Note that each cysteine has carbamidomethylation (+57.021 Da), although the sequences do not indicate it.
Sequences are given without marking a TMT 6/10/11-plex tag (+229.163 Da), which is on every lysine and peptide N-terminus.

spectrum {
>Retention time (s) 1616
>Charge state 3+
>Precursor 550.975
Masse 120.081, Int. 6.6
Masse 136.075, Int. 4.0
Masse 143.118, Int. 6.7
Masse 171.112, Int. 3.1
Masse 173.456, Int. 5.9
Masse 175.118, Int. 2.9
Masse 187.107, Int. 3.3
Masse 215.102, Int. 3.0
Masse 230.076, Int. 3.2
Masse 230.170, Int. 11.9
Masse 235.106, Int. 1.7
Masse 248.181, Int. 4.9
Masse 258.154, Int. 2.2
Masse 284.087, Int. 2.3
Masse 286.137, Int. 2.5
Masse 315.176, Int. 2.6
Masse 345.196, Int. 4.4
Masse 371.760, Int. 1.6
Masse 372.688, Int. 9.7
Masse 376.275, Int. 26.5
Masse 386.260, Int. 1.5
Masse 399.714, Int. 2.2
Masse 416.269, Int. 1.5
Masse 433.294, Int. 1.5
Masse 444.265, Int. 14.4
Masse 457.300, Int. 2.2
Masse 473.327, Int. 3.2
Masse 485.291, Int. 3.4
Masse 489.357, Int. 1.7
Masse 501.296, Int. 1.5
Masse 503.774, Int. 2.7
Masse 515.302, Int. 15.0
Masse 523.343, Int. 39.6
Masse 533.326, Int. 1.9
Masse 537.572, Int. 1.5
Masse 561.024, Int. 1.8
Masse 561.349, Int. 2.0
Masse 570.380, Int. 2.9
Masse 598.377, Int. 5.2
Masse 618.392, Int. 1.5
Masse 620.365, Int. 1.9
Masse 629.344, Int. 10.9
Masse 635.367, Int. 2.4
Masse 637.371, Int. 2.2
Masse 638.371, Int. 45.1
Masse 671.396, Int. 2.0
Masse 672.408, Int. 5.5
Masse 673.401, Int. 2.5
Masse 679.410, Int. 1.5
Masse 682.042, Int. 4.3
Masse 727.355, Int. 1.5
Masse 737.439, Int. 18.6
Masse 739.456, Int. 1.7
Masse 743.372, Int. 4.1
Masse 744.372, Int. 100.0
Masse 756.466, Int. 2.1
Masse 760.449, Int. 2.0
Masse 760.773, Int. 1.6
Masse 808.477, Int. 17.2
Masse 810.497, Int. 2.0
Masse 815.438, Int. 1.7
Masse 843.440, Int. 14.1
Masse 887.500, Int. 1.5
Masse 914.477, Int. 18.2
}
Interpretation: DVANDVAVDFK (very strong)
Modifications: only the fixed ones | Calculated monoisotopic mass: 1649.9030 Da | Explained intensity: 77% | Bonds covered: 10 of 10 | Neutral mass: 1649.903 Da | Residues whose order the peaks leave open: none
Fragment assignments: 120.081 is immonium F | 143.118 is internal VA-CO | 171.112 is internal VA | 187.107 is internal DV-CO | 215.102 is internal DV | 230.076 is internal ND | 230.170 is whole tag | 286.137 is internal DVA | 345.196 is b1+ | 376.275 is y1+ | 416.269 is a2+ | 444.265 is b2+ | 515.302 is b3+ | 523.343 is y2+ | 620.365 is y3-H2O+ | 629.344 is b4+ | 638.371 is y3+ | 737.439 is y4+ | 744.372 is b5+ | 808.477 is y5+ | 843.440 is b6+ | 914.477 is b7+

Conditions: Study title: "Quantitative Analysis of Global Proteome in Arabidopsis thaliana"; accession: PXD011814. The specimen is from Arabidopsis thaliana. Conditions of this sample: material: seedling. The protein sample was treated with trypsin for digestion. Acquired on Q Exactive with HCD.